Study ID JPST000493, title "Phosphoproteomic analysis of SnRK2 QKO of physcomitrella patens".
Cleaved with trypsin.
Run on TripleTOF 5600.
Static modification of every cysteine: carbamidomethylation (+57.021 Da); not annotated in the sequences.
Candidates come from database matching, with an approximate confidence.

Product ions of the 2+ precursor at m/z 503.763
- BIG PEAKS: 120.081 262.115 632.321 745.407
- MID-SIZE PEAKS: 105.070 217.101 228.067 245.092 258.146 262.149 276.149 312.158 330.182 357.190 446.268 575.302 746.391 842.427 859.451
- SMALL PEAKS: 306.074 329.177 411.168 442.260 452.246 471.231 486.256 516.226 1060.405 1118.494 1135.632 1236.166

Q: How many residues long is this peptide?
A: It has 9 residues.

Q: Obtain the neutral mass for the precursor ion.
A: 1005.511 Da, from (m/z − 1.00728) × 2.

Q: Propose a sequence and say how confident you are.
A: FNLGEGIEK (prob. 99%)

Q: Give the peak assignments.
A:
632.321: y6+
120.081: Imm-F
745.407: y7+
262.115: b2+
859.451: y8+
842.427: y8-NH3+
245.092: b2-NH3+
357.190: b3-H2O+
446.268: y4+
258.146: y2-H2O+
575.302: y5+

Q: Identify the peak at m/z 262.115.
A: m/z 262.115 represents b2+, namely the first 2 residues (FN), charge 1+.